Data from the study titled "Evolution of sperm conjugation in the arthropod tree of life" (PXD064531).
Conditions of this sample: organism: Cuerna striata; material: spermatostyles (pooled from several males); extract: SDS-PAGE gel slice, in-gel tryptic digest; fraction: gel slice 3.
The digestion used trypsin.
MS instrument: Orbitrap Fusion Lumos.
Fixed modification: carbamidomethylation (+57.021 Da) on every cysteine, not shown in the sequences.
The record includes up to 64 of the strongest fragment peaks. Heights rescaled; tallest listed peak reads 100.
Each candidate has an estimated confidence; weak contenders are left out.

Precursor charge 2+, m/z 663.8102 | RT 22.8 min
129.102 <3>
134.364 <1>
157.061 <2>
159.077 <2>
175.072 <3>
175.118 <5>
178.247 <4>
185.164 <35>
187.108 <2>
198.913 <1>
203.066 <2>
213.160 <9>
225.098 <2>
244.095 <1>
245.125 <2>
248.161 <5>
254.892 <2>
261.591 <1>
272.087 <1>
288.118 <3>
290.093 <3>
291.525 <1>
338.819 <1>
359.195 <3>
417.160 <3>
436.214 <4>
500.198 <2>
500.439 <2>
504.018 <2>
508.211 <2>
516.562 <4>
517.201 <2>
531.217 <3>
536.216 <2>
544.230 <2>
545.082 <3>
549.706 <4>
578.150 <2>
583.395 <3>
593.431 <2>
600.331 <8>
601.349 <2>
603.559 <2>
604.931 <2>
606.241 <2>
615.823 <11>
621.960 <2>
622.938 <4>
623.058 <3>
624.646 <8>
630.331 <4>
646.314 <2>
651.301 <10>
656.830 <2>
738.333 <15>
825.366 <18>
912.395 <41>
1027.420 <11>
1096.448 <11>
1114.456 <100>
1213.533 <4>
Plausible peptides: {"LVSDSSSSQSSSR": "secure, 99%"}
Formula: C50H87N17O25
Calculated monoisotopic mass: 1325.6059 Da
Precursor mass error: -0.0 ppm
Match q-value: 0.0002
Measured neutral mass: 1325.606 Da
Residues whose order the peaks leave open: S8-Q9
Explained peaks:
m/z 175.118: y1
m/z 436.214: y4
m/z 651.301: y6
m/z 738.333: y7
m/z 825.366: y8
m/z 912.395: y9
m/z 1027.420: y10
m/z 1114.456: y11
m/z 1213.533: y12
m/z 213.160: b2
m/z 245.125: y2-17
m/z 1096.448: y11-18
m/z 185.164: a2
m/z 157.061: int SS-18
m/z 175.072: int SS
m/z 187.108: int VS
m/z 203.066: int SD